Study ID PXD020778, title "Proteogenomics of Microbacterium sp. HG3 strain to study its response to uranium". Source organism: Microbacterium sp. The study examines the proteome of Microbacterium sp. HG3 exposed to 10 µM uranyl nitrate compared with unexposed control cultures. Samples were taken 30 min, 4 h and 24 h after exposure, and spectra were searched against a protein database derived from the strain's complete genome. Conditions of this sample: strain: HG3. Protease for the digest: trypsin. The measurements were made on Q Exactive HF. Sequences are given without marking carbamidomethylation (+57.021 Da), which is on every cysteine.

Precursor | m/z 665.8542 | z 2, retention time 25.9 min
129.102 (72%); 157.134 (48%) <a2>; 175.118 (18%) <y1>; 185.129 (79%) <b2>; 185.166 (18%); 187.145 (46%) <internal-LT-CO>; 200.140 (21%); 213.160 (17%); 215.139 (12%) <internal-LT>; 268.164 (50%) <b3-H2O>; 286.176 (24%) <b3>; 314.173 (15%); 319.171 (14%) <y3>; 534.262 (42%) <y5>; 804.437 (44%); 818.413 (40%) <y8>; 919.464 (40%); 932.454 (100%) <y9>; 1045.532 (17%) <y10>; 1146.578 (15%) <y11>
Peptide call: ALTINGQVSQGSR
How sure: 90%
Chemical formula: C54H95N19O20
Calculated monoisotopic mass: 1329.7001 Da
Error: -4.7 ppm
Share of listed intensity explained: 69%
Bonds covered: 7 of 12
Observed mass: 1329.694 Da